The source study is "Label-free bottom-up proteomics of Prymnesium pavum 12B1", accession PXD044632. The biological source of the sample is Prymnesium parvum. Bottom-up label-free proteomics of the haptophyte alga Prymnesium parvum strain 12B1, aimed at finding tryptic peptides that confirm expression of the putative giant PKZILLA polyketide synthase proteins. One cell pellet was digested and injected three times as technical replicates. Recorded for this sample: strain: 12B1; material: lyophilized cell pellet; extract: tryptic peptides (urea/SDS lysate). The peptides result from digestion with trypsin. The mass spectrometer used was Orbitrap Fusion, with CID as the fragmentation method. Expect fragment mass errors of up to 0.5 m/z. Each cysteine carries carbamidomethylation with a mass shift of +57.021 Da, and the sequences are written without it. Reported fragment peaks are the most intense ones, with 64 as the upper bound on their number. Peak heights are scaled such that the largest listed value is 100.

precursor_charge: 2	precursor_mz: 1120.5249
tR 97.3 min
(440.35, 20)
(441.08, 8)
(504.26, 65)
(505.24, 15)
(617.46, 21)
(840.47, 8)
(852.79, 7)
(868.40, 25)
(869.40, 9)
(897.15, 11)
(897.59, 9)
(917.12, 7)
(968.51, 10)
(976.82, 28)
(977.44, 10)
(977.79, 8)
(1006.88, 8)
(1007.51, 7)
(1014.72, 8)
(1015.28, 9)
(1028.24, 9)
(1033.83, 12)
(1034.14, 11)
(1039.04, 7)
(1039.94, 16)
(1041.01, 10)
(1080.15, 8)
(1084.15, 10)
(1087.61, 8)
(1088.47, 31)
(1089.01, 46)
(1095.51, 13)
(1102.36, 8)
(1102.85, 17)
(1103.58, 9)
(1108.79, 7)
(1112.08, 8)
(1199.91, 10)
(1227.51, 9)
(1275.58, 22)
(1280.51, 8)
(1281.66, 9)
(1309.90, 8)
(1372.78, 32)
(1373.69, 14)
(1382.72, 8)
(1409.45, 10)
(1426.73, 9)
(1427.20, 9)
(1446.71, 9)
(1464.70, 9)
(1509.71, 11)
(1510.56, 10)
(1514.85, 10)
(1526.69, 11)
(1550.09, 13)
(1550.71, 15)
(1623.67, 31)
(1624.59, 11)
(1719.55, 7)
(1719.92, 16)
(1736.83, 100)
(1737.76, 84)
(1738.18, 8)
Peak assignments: y4 = 504.26; y5 +I = 617.46; y10 = 1275.58; y11 +P = 1372.78; y12 +H = 1509.71; y17++ = 1006.88; b8 = 868.40; b11 +PEW = 1280.51; b12 +E = 1409.45; b14 +TI = 1623.67; b15 +I = 1736.83; b15-NH3 = 1719.55; a8 = 840.47; y4 13C = 505.24; b8 13C = 869.40; y11 13C = 1373.69; b15 13C = 1737.76
Call: NLTDDGDHPEWETIIPIM(+15.99)K [very strong]
Modifications: oxidation on M18; Explained intensity: 46%; Bonds covered: 8 of 18; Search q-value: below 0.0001; Organism: Prymnesium parvum; Residues whose order the peaks leave open: N1-L2, T3-D7, E10-W11, T13-I14, P16-K19